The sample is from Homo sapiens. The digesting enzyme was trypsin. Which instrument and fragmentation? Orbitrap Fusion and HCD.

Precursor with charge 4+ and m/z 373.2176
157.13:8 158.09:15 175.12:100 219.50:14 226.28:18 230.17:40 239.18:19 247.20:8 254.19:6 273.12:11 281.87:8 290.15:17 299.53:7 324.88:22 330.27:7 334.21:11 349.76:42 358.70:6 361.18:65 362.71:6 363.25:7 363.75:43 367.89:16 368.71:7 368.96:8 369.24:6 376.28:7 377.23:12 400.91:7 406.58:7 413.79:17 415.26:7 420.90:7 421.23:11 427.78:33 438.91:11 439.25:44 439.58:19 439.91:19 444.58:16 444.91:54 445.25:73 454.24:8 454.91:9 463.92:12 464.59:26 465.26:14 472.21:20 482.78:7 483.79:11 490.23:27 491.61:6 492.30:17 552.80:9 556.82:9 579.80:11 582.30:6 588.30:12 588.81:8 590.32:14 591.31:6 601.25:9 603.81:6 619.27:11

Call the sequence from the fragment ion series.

A neutral mass of 1488.841 Da follows from the precursor at m/z 373.2176 with charge 4+.

The y series is read from the C-terminus and starts from water plus a proton (19.018):
y1 175.12: +156.10 = R
y2 290.15: +115.03 = D
y3 361.18: +71.03 = A
y4 490.23: +129.05 = E
y5 619.27: +129.04 = E
End of the y ladder to MH+: 870.58 = an unresolved gap

These singly charged ions give only part of the sequence: <gap 870.58>EEADR.

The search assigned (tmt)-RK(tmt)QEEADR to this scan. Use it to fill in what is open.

870.58: (tmt)-RK(tmt)Q, 870.581 by calculation
Peptide mass: 1488.841 Da (calculated).

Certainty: 99%
Ion assignments: y1-NH3 = 158.09; y1 = 175.12; cleaved tag = 230.17; y2-NH3 = 273.12; y2 = 290.15; b4^3 = 334.21; y3 = 361.18; b2-NH3^2 = 363.75; parent-H2O^4 = 368.71; parent-NH3^4 = 368.96; b5^3 = 377.23; b6^3 = 400.91; b3-NH3^2 = 427.78; b7^3 = 439.25; y4-H2O = 472.21; y4 = 490.23; b4-NH3^2 = 492.30; y7^2 = 552.80; b5-NH3^2 = 556.82; y5-H2O = 601.25; y5 = 619.27